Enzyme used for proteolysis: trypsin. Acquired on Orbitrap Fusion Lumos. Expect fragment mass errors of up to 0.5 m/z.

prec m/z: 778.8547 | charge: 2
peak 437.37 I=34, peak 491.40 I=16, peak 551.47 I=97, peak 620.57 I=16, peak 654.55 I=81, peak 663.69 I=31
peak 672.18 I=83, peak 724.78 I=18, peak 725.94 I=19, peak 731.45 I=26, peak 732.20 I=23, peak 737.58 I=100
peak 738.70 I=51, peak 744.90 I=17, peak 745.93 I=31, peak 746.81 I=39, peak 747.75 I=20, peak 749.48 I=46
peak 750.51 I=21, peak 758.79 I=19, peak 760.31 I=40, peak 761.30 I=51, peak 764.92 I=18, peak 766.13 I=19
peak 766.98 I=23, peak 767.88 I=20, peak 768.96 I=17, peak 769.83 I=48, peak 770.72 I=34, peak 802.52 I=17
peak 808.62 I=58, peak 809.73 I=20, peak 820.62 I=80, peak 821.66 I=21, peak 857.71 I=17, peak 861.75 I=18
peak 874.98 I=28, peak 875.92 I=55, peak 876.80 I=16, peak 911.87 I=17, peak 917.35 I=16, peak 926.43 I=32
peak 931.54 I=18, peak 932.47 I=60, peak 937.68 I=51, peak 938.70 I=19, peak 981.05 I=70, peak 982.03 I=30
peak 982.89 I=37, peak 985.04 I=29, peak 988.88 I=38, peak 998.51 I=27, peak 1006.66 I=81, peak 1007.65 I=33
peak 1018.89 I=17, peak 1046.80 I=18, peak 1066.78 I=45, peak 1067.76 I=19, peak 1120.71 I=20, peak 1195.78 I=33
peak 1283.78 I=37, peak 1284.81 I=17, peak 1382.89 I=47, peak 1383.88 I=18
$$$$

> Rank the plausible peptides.
DVFEEEAWNYVR, 99%

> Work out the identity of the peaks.
737.58: y5, 551.47: y4, 672.18: y10²⁺, 1006.66: b8, 820.62: b7, 808.62: y6, 738.70: y5 M+1, 937.68: y7, 769.83: precursor-H2O²⁺, 1382.89: b11, 749.48: b6, 1066.78: y8, 1283.78: b10, 437.37: y3, 1007.65: b8 M+1, 1195.78: y9, 731.45: b6-H2O, 750.51: b6 M+1, 821.66: b7 M+1, 1120.71: b9, 809.73: y6 M+1, 938.70: y7 M+1, 1067.76: y8 M+1, 1383.88: b11 M+1, 802.52: b7-H2O, 1284.81: b10 M+1, 620.57: b5, 491.40: b4

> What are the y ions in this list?
y3, y4, y5, y6, y7, y8, y9 and y10.